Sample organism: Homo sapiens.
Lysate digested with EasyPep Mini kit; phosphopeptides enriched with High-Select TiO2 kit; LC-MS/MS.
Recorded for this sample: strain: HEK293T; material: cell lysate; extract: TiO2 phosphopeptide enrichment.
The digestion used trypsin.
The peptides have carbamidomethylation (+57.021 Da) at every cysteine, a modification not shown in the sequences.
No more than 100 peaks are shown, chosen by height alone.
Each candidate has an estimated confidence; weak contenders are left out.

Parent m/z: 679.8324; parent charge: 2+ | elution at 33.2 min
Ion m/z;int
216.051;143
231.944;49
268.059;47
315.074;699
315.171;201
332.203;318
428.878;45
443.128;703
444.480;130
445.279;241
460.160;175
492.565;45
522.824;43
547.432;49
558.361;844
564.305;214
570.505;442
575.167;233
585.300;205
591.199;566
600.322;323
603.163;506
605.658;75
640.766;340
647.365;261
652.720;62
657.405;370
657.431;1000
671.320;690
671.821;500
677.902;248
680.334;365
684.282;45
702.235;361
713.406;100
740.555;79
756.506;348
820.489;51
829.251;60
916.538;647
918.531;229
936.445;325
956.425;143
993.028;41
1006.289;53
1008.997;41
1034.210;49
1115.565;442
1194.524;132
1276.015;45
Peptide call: AY(+79.97)QCVVLLQGK
Conf.: near certain, 99%
PTMs: phosphorylation on Y2; Monoisotopic mass: 1357.6465 Da; Error: +2.7 ppm; Explained intensity: 53%; Backbone bonds with an ion: 6 of 10; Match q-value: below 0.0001; From protein: Arginine--tRNA ligase, cytoplasmic (RARS1, P54136); Protein's organism: Homo sapiens; Neutral mass: 1357.650 Da
Assigned peaks: 315.074 b2+; 315.171 y3-NH3+; 443.128 b3+; 445.279 y4+; 558.361 y5+; 575.167 a4+; 603.163 b4+; 657.431 y6+; 671.320 precursor-NH3++; 671.821 precursor-NH3++ iso1; 702.235 b5+; 756.506 y7+; 916.538 y8+; 1194.524 b10-H2O+